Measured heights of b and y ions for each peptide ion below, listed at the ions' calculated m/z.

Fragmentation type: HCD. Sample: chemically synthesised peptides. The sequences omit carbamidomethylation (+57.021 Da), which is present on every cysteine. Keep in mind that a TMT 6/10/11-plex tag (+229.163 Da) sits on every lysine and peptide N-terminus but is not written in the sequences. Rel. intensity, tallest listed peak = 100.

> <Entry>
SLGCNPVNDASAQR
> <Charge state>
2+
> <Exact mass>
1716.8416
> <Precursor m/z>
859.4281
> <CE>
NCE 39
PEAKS
(532.2838 100.0)(y5) (317.2022 58.0)(b1) (761.3813 52.0)(b5) (175.1190 40.0)(y1) (957.5025 28.0)(b7) (430.2863 23.0)(b2) (647.3384 22.0)(b4) (487.3078 18.0)(b3) (1186.5724 10.0)(b9) (461.2467 9.0)(y4)
(1071.5454 8.0)(b8) (1288.5698 8.0)(y12) (374.2146 7.0)(y3) (303.1775 6.0)(y2) (858.4341 5.0)(b6) (860.4221 3.0)(y8) (1401.6539 3.0)(y13) (1231.5485 2.0)(y11) (1257.6095 1.0)(b10) (1344.6415 1.0)(b11)

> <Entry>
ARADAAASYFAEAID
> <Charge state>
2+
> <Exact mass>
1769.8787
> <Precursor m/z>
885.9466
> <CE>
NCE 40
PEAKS
(553.7932 100.0)(b9++) (627.3275 88.0)(b10++) (472.2616 84.0)(b8++) (662.8460 54.0)(b11++) (943.5159 38.0)(b8) (1106.5792 32.0)(b9) (727.3673 25.0)(b12++) (643.3725 24.0)(b4) (428.7455 21.0)(b7++) (247.1288 12.0)(y2)
(856.4838 12.0)(b7) (1453.7273 9.0)(b12) (785.4467 8.0)(b6) (1253.6476 7.0)(b10) (301.2073 5.0)(b1) (1324.6847 5.0)(b11) (714.4096 4.0)(b5) (457.3084 3.0)(b2) (528.3455 3.0)(b3) (762.8859 3.0)(b13++)

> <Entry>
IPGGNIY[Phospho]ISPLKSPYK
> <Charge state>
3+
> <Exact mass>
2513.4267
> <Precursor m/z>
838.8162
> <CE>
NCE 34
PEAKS
(343.2543 100.0)(b1) (645.9129 32.0)(y7++) (1086.5972 28.0)(y15++) (636.3918 22.0)(y3) (723.4238 21.0)(y4) (689.4290 14.0)(y8++) (540.8445 10.0)(y5++) (376.2757 9.0)(y1) (668.3929 6.0)(b5) (745.9709 6.0)(y9++)
(867.4858 6.0)(y10++) (896.5123 6.0)(b12++) (781.4769 5.0)(b6) (924.0278 3.0)(y11++) (1009.5601 3.0)(y13++) (1290.8186 3.0)(y7) (497.3285 2.0)(b3) (539.3391 2.0)(y2) (940.0284 2.0)(b13++) (1080.6818 2.0)(y5)
(1377.8506 2.0)(y8) (440.3070 1.0)(b2) (554.3500 1.0)(b4) (597.3865 1.0)(y6++) (981.0493 1.0)(y12++) (1024.5066 1.0)(b7) (1137.5907 1.0)(b8)

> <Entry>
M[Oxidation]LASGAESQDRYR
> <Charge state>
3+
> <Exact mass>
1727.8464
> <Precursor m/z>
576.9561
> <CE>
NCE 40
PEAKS
(247.6453 100.0)(y3++) (412.7041 67.0)(y6++) (175.1190 52.0)(y1) (620.2892 43.0)(y11++) (338.1823 33.0)(y2) (676.8313 33.0)(y12++) (494.2834 32.0)(y3) (541.2547 27.0)(y9++) (584.7707 18.0)(y10++) (705.3802 16.0)(b5)
(377.2056 15.0)(b1) (490.2897 15.0)(b2) (369.1881 7.0)(y5++) (561.3268 7.0)(b3) (776.4174 7.0)(b6) (824.4009 7.0)(y6) (305.1588 5.0)(y4++) (512.7440 5.0)(y8++) (1168.5342 5.0)(y10) (737.3689 4.0)(y5)
(1081.5021 4.0)(y9) (609.3104 3.0)(y4) (696.3430 3.0)(b11++) (905.4600 3.0)(b7) (1239.5713 3.0)(y11) (1352.6553 3.0)(y12) (953.4435 2.0)(y7)

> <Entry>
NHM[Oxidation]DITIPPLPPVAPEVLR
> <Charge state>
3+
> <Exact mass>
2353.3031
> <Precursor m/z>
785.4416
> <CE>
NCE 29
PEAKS
(642.8873 100.0)(y12++) (489.2926 56.0)(y9++) (977.5778 55.0)(y9) (1070.5502 47.0)(b7) (1284.7675 38.0)(y12) (1187.7147 18.0)(y11) (880.5251 17.0)(y8) (957.4661 17.0)(b6) (479.2367 15.0)(b6++) (372.1708 14.0)(b4++)
(428.7129 8.0)(b5++) (440.7662 6.0)(y8++) (684.4039 6.0)(y6) (743.3344 6.0)(b4) (535.7787 5.0)(b7++) (613.3668 5.0)(y5) (856.4185 5.0)(b5) (1090.6619 5.0)(y10) (1377.7397 5.0)(b10) (175.1190 4.0)(y1)
(481.2720 4.0)(b2) (584.3051 4.0)(b8++) (783.4723 3.0)(y7) (314.6573 2.0)(b3++) (387.2714 1.0)(y3) (628.3074 1.0)(b3)

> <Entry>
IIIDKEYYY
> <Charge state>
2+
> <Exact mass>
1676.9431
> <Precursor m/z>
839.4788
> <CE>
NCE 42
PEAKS
(343.2543 100.0)(b1) (456.3383 65.0)(b2) (684.4493 64.0)(b4) (569.4224 23.0)(b3) (994.5083 22.0)(y5) (585.8785 21.0)(b6++) (521.3572 7.0)(b5++) (1222.6193 7.0)(y7) (667.4102 6.0)(b7++) (1109.5353 6.0)(y6)
(1335.7034 6.0)(y8) (345.1445 3.0)(y2) (182.0812 2.0)(y1) (748.9419 2.0)(b8++) (1170.7499 2.0)(b6)

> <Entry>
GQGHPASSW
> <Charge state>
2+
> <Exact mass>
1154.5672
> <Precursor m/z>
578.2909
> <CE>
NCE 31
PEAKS
(609.3306 100.0)(b4) (389.2139 40.0)(b6++) (305.1689 33.0)(b4++) (547.2511 32.0)(y5) (432.7299 19.0)(b7++) (472.2717 15.0)(b3) (353.6953 12.0)(b5++) (476.2459 9.0)(b8++) (205.0972 7.0)(y1) (292.1292 6.0)(y2)
(777.4205 4.0)(b6) (379.1612 3.0)(y3) (415.2502 2.0)(b2) (450.1983 2.0)(y4) (864.4525 2.0)(b7)

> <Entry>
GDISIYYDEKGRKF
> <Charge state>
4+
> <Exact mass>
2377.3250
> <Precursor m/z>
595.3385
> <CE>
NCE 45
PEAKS
(402.2186 100.0)(b2) (602.3347 87.0)(b4) (515.3027 50.0)(b3) (715.4188 25.0)(b5) (523.3442 17.0)(y2) (408.2606 16.0)(y6+++) (611.8873 13.0)(y6++) (166.0863 9.0)(y1) (669.4007 9.0)(y7++) (832.4641 9.0)(y9++)
(878.4821 9.0)(b6) (1156.5724 8.0)(b8) (287.1917 7.0)(b1) (750.9324 7.0)(y8++) (365.2464 5.0)(y5+++) (932.5221 5.0)(y11++) (547.3660 4.0)(y5++) (555.3118 4.0)(y9+++) (368.7370 3.0)(y4++)

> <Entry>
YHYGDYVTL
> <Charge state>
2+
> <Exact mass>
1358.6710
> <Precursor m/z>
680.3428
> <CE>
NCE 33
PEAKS
(433.2057 100.0)(b5++) (514.7374 68.0)(b6++) (865.4042 21.0)(b5) (233.1496 18.0)(y2) (1028.4675 16.0)(b6) (530.2924 14.0)(b2) (564.2716 14.0)(b7++) (1127.5359 8.0)(b7) (375.6923 5.0)(b4++) (614.7955 4.0)(b8++)
(693.3558 4.0)(b3) (393.2336 3.0)(b1) (132.1019 2.0)(y1) (750.3773 2.0)(b4)

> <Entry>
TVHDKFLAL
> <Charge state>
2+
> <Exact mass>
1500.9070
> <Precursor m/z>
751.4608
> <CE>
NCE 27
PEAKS
(685.9135 100.0)(b8++) (650.3949 93.0)(b7++) (682.3721 50.0)(b4) (820.5494 45.0)(y5) (593.8528 40.0)(b6++) (520.3187 18.0)(b5++) (430.2863 17.0)(b2) (1072.6353 15.0)(y7) (331.2179 13.0)(b1) (567.3452 10.0)(b3)
(935.5764 7.0)(y6) (1171.7036 7.0)(y8) (536.8213 2.0)(y7++) (586.3555 2.0)(y8++)